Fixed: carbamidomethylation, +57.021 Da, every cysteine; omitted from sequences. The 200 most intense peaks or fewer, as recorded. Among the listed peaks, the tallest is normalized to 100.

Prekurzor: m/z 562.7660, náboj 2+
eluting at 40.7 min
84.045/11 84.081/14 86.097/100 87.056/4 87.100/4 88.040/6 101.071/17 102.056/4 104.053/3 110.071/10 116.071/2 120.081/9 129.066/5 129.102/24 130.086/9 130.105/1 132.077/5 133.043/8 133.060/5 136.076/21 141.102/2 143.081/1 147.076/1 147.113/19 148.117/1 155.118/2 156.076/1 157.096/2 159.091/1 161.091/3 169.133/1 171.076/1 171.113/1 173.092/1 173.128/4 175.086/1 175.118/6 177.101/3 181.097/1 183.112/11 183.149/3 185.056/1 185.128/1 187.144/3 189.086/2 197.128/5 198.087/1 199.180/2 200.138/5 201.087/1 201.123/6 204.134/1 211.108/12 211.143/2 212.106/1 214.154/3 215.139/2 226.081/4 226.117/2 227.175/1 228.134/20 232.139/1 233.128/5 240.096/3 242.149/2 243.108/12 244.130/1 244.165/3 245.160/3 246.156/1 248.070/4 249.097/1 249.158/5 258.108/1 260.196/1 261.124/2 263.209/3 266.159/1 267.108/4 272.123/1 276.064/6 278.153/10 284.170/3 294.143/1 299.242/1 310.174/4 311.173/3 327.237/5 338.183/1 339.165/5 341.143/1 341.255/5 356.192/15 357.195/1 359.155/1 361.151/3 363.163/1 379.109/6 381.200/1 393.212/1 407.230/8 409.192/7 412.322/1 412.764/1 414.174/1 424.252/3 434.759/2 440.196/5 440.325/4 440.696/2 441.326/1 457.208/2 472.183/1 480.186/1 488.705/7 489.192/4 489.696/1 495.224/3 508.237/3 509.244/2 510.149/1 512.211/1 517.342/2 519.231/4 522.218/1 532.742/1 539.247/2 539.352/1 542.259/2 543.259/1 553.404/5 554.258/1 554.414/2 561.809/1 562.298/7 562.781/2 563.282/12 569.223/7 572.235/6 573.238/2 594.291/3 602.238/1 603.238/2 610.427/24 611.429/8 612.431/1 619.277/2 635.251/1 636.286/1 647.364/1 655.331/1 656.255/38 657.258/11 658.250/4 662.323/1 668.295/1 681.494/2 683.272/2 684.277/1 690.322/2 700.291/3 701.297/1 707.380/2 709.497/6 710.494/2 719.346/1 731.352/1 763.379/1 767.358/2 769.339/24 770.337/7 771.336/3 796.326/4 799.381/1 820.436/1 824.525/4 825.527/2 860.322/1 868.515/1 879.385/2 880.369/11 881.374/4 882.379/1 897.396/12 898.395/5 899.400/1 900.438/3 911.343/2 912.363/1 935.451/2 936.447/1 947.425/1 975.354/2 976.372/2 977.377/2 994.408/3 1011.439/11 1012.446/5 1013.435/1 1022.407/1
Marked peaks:
mz,ion
147.113,y1
278.153,y2
409.192,y3
569.223,y4
656.255,y5
769.339,y6
897.396,y7
1011.439,y8
228.134,b2
356.192,b3
129.102,y1-H2O
130.086,y1-NH3
261.124,y2-NH3
879.385,y7-H2O
880.369,y7-NH3
440.196,y7-H2O^2
994.408,y8-NH3
211.108,b2-NH3
338.183,b3-H2O
339.165,b3-NH3
200.138,a2
554.258,precursor-NH3^2
173.128,int. IS-CO
183.112,int. IS-H2O
201.123,int. IS
214.154,int. QI-CO
242.149,int. QI
243.108,int. NQ
248.070,int. SC
361.151,int. ISC
379.109,int. SCM
510.149,int. SCMM
84.045,immonium Q-NH3
84.081,immonium K-NH3
86.097,immonium L/I
87.056,immonium N
101.071,immonium Q
104.053,immonium M
133.043,immonium C(cam)
87.100,immonium L/I 13C
130.105,y1-H2O 13C
148.117,y1 13C
357.195,b3 13C
440.696,y7-H2O^2 13C
657.258,y5 13C
770.337,y6 13C
771.336,y6 13C2
881.374,y7-NH3 13C
882.379,y7-NH3 13C2
898.395,y7 13C
899.400,y7 13C2
1012.446,y8 13C
Sequence: INQISCMMK (0.99)
PTMs: only the fixed ones; Chemical formula: C45H81N13O14S3; Explained intensity: 55%; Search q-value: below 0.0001; Observed mass: 1123.517 Da; Order not shown by the fragments: none
Apparently also in the isolation window: YIEHFVTGSLEEHK/3 at m/z 563.61, with y2 284.170, y4 542.259, b4 543.259, b5 690.322, y8 900.438

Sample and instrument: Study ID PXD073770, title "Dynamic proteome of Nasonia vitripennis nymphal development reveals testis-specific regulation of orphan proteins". The sample under study is from Nasonia vitripennis. Cleaved with trypsin. The spectra were recorded on Q Exactive HF.